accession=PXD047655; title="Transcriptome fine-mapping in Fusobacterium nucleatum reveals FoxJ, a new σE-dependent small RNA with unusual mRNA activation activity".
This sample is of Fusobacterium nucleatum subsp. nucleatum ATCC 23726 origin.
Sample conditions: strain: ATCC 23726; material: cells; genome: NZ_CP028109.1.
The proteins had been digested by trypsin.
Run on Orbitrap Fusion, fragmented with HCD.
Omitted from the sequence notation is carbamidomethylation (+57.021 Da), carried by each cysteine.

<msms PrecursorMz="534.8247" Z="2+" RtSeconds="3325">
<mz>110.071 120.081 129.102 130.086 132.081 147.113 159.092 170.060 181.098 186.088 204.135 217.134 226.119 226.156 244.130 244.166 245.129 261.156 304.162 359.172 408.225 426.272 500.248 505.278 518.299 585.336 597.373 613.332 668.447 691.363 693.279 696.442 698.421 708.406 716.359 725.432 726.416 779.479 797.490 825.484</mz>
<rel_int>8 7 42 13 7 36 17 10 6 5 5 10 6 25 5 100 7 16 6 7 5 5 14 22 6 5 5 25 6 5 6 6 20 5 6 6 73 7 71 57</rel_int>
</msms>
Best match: EVRDILVPK (99%)
Calculated mass: 1067.6339 Da; Precursor error: +0.9 ppm; Backbone bonds with an ion: 5 of 8; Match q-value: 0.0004; From protein: Pyruvate synthase (nifJ, D5RD18); Residues: 934-942; Taxon: Fusobacterium nucleatum; Precursor neutral mass: 1067.635 Da; Residues whose order the peaks leave open: E1-D4
Peak identities:
* 244.166 = y2
* 726.416 = b6
* 797.490 = a7
* 825.484 = b7
* 129.102 = y1-H2O
* 147.113 = y1
* 613.332 = b5
* 226.156 = y2-H2O
* 698.421 = a6
* 500.248 = b4
* 130.086 = y1-NH3
* 585.336 = a5
* 708.406 = b6-H2O